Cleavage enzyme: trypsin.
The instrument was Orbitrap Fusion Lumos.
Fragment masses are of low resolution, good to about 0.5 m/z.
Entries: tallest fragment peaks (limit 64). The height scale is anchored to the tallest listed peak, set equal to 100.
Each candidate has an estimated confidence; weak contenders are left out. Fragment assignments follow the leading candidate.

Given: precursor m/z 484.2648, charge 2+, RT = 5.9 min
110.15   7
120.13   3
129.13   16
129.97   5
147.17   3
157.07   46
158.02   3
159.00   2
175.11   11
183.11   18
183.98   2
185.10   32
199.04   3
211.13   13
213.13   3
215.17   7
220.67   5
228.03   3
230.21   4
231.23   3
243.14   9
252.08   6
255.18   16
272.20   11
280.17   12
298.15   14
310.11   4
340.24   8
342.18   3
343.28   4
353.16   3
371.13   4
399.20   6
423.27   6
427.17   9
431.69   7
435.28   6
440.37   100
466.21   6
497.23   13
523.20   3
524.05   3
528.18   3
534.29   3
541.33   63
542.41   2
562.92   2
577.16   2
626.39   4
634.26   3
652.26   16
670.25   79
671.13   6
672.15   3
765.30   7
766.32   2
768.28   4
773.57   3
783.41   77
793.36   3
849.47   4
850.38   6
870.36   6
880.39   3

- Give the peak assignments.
  y1+ 175.11
y2+ 272.20
y3+ 343.28
y4+ 440.37
y4++ 220.67
y5+ 541.33
y6+ 670.25
y7+ 783.41
y8+ 880.39
b2+ 185.10
b3+ 298.15
b4+ 427.17
b5+ 528.18
b8+ 793.36
y2-NH3+ 255.18
y4-NH3+ 423.27
y5-H2O+ 523.20
y6-H2O+ 652.26
b3-H2O+ 280.17
a2+ 157.07
a4+ 399.20
y5+ isotope 542.41
y6+ isotope 671.13

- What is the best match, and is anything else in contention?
  SPLETPAPR - high, 99%

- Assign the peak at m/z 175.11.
  m/z 175.11 represents y1+, namely the last residue (R), charge 1+.

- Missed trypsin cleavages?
  There are none.